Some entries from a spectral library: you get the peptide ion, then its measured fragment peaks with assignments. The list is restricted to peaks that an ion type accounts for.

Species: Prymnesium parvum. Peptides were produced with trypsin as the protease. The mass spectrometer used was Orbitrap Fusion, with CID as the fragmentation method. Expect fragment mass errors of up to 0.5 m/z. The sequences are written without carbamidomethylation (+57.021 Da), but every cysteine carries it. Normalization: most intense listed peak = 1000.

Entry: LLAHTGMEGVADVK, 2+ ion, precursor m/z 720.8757
246.19;281 <y(2)>, 361.27;84 <y(3)>, 407.32;90 <a(4)>, 427.20;78 <b(8)(2+)>, 435.30;182 <b(4)>,
508.36;62 <a(5)>, 536.34;271 <b(5)>, 572.26;455 <y(11)(2+)>, 588.39;175 <y(6)>, 607.88;366 <y(12)(2+)>,
664.29;161 <y(13)(2+)>, 711.84;1000 <p-H2O(2+)>, 848.46;79 <y(8)>, 853.49;105 <b(8)>, 905.46;496 <y(9)>,
906.37;126 <y(9) 13C>, 1006.52;511 <y(10)>, 1007.48;226 <y(10) 13C>, 1009.56;80 <b(10)>, 1080.60;105 <b(11)>,
1143.57;76 <y(11)>, 1195.63;633 <b(12)>, 1294.53;91 <b(13)>
Certainty: 99%

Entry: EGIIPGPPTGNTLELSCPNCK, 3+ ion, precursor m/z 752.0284
300.17;168 <b(3)>, 385.25;162 <a(4)>, 395.18;51 <b(4)-H2O>, 413.31;560 <b(4)>, 414.26;49 <b(4) 13C>,
518.27;458 <y(4)>, 519.25;54 <y(4) 13C>, 664.41;115 <b(7)>, 678.34;341 <y(5)>, 688.80;159 <b(14)(2+)>,
743.39;272 <b(8)-H2O>, 765.30;273 <y(6)>, 788.90;89 <b(16)(2+)>, 796.03;59 <y(14)(2+)>, 859.90;108 <b(17)-H2O(2+)>,
878.34;103 <y(7)>, 921.44;1000 <y(17)(2+)>, 1007.39;102 <y(8)>, 1034.79;87 <y(19)(2+)>, 1054.48;108 <b(20)(2+)>
Certainty: 99%